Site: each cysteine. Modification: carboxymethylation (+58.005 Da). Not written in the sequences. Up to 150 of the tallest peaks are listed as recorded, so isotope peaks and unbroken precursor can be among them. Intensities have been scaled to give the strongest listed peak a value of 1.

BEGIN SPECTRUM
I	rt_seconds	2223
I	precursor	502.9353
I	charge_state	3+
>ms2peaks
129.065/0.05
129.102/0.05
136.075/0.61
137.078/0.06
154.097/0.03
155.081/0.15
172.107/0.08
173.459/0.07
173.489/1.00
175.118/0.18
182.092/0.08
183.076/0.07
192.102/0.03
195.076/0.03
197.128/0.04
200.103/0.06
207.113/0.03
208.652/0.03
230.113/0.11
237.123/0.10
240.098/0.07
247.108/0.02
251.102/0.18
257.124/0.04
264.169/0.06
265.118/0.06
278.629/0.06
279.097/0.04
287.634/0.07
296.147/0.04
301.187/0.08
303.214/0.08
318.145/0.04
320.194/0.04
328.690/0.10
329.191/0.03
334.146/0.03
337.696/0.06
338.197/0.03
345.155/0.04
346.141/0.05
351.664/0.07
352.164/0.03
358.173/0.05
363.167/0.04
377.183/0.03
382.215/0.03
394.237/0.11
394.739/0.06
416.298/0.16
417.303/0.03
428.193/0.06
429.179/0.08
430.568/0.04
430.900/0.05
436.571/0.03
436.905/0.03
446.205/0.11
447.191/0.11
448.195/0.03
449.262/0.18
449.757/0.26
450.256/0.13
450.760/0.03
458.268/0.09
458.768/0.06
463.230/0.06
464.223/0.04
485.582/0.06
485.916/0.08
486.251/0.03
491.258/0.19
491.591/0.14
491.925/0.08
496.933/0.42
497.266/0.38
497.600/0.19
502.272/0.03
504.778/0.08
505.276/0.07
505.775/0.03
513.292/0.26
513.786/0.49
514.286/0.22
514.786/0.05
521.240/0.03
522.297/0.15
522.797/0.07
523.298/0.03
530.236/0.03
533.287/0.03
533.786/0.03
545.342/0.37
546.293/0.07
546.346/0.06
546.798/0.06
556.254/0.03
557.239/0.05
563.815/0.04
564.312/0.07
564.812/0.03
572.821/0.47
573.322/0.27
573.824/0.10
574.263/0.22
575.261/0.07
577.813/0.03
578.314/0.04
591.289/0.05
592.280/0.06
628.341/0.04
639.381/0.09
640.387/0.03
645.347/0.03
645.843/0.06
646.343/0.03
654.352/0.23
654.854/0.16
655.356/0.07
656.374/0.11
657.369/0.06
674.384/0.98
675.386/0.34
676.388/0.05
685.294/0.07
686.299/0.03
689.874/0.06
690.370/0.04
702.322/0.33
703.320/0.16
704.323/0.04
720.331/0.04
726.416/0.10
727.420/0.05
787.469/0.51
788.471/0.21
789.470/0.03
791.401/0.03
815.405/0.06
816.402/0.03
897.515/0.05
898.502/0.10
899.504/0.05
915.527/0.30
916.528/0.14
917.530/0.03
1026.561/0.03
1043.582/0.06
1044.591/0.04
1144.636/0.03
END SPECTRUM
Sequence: QAYTQQIEELKR
Reliability: 99%
Formula: C65H107N19O22
Theoretical neutral mass: 1505.7838 Da
Mass error: +0.2 ppm
Intensity explained: 73%
Backbone bonds with an ion: 11 of 11
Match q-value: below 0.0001
Observed mass: 1505.784 Da
Residues whose order the peaks leave open: none
Fragment annotation: 136.075 [immonium Y], 137.078 [immonium Y 13C], 172.107 [a2], 175.118 [y1], 182.092 [b2-H2O], 183.076 [b2-NH3], 200.103 [b2], 208.652 [y3++], 230.113 [int TQ], 237.123 [int YT-CO], 247.108 [int YT-H2O], 257.124 [int QQ], 264.169 [y4-H2O++], 265.118 [int YT], 303.214 [y2], 328.690 [y5-H2O++], 329.191 [y5-H2O++ 13C], 337.696 [y5++], 338.197 [y5++ 13C], 345.155 [b3-H2O], 346.141 [b3-NH3], 358.173 [int TQQ], 363.167 [b3], 382.215 [y9+++], 394.237 [y6++], 394.739 [y6++ 13C], 416.298 [y3], 417.303 [y3 13C], 436.571 [y10+++], 436.905 [y10+++ 13C], 446.205 [b4-H2O], 447.191 [b4-NH3], 448.195 [b4-NH3 13C], 449.262 [y7-H2O++], 449.757 [y7-NH3++], 450.256 [y7-NH3++ 13C], 450.760 [y7-NH3++ 13C2], 458.268 [y7++], 458.768 [y7++ 13C], 496.933 [p-H2O+++], 497.266 [p-H2O+++ 13C], 497.600 [p-H2O+++ 13C2], 513.292 [y8-H2O++], 513.786 [y8-NH3++], 514.286 [y8-NH3++ 13C], 514.786 [y8-NH3++ 13C2], 521.240 [int YTQQ], 522.297 [y8++], 522.797 [y8++ 13C], 523.298 [y8++ 13C2], 545.342 [y4], 546.346 [y4 13C], 563.815 [y9-H2O++], 564.312 [y9-NH3++], 564.812 [y9-NH3++ 13C], 572.821 [y9++], 573.322 [y9++ 13C], 573.824 [y9++ 13C2], 574.263 [b5-H2O], 575.261 [b5-H2O 13C], 645.347 [y10-H2O++], 645.843 [y10-NH3++], 646.343 [y10-NH3++ 13C], 654.352 [y10++], 654.854 [y10++ 13C], 655.356 [y10++ 13C2], 656.374 [y5-H2O], 674.384 [y5], 675.386 [y5 13C], 676.388 [y5 13C2], 689.874 [y11++], 690.370 [y11++ 13C], 702.322 [b6-H2O], 703.320 [b6-H2O 13C], 720.331 [b6], 787.469 [y6], 788.471 [y6 13C], 789.470 [y6 13C2], 815.405 [b7-H2O], 816.402 [b7-H2O 13C], 897.515 [y7-H2O], 898.502 [y7-NH3], 899.504 [y7-NH3 13C], 915.527 [y7], 916.528 [y7 13C], 917.530 [y7 13C2], 1026.561 [y8-NH3], 1043.582 [y8], 1044.591 [y8 13C], 1144.636 [y9]
Likely also present: DYSPQLPGK [z=2] - 279.097 [b2], 301.187 [y3], 639.381 [y6], 704.323 [b6], 726.416 [y7]

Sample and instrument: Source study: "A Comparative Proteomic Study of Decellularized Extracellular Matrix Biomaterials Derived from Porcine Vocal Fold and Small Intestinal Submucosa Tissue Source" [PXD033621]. The sample is from Sus scrofa. Sample conditions: material: vocal fold; treatment: decellularized. Digestion was done with trypsin. Acquisition instrument: Orbitrap Fusion.